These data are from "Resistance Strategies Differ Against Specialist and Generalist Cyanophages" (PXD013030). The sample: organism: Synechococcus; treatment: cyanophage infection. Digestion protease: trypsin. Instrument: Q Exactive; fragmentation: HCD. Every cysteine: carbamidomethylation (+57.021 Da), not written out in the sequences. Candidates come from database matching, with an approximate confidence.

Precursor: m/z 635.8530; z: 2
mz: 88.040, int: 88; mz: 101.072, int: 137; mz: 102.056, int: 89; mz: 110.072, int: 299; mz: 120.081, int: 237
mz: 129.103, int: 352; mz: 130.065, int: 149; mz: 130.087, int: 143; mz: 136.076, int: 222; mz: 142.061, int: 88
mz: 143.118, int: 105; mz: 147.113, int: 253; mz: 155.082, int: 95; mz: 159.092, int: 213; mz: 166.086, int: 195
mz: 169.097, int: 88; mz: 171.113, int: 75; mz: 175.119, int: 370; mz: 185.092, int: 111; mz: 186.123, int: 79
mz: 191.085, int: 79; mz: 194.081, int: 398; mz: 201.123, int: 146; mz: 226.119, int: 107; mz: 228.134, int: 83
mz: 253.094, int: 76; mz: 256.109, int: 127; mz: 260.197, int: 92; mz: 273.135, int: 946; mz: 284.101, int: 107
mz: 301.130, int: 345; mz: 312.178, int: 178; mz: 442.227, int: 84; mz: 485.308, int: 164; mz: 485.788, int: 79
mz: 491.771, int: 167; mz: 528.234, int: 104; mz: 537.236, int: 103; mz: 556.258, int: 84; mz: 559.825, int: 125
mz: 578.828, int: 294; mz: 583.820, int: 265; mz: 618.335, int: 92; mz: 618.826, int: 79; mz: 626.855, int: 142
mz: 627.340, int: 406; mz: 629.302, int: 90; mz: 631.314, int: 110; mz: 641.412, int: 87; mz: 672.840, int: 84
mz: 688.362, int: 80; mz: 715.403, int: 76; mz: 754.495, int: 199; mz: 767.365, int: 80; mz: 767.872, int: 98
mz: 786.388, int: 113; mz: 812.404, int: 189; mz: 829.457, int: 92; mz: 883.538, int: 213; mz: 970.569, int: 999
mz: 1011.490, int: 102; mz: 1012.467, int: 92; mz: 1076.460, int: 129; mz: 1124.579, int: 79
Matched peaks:
ion	m/z
y1 +K	147.113
y2 +L	260.197
y4 +PQ	485.308
y5 +R	641.412
y6 +L	754.495
y7 +E	883.538
y8 +S	970.569
y8 2+	485.788
y9 2+ +W	578.828
b2 +NW	301.130
b6	786.388
b7 2+ +P	442.227
b9 +QL	1124.579
y1-H2O	129.103
y1-NH3	130.087
b2-NH3	284.101
a2	273.135
p-NH3 2+	627.340
PQ internal	226.119
Q immonium	101.072
E immonium	102.056
W immonium	159.092
Top candidate: NWSELRPQLK (99%)
Mass error: +6.7 ppm | Share of listed intensity explained: 49% | Backbone bonds with an ion: 9 of 9 | Observed mass: 1269.691 Da | Peptide ends: one end was not made by the enzyme | Residues the ladder does not order: none